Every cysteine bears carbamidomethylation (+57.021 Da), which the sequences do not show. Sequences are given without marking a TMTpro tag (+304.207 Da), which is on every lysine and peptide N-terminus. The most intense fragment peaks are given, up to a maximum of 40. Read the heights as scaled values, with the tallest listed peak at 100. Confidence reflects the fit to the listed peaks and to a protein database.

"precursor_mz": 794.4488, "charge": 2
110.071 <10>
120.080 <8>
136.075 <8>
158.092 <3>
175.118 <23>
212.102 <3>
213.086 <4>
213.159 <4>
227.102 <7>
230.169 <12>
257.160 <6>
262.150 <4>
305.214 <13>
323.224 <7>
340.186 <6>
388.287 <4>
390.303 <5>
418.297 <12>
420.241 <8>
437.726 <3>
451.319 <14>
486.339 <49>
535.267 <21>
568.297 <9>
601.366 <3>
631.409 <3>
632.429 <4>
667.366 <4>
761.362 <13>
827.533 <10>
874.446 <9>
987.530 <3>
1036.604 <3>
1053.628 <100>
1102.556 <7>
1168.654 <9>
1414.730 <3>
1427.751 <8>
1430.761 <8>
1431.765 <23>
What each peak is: {"175.118": "y_1 +R", "486.339": "y_4 +VLV", "601.366": "y_5 +D", "827.533": "y_7 +LI", "1053.628": "y_9 +PE", "1168.654": "y_10 +D", "420.241": "b_1 +D", "535.267": "b_2 +D", "761.362": "b_4 +PE", "874.446": "b_5 +L", "987.530": "b_6 +I", "1102.556": "b_7 +D", "158.092": "y_1-NH3", "257.160": "y_2-NH3", "1036.604": "y_9-NH3", "213.086": "DP internal", "213.159": "VL internal", "227.102": "PE internal", "340.186": "PEL internal", "568.297": "PELID internal", "667.366": "PELIDV internal", "305.214": "cleaved tag"}
Leading candidate: DDPELIDVLVR
Chance of being right: 0.99
Mods: only the fixed ones | Chemical formula: C64[13C]7H119N15[15N]2O23 | Monoisotopic mass: 1586.8840 Da | Precursor error: -0.6 ppm | Backbone bonds with an ion: 7 of 10 | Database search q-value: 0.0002 | Taxon: Mus musculus | Precursor neutral mass: 1586.883 Da | Order not shown by the fragments: P3-E4, V8-V10

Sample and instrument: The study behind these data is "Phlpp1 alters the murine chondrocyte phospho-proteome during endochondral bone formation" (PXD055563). Organism(s): Mus musculus. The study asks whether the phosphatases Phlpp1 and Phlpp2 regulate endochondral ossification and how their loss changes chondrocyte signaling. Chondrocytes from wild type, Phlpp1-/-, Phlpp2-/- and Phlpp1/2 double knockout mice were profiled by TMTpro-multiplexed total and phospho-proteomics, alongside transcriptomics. Protein cleavage by trypsin. MS/MS acquired on Orbitrap Fusion Lumos.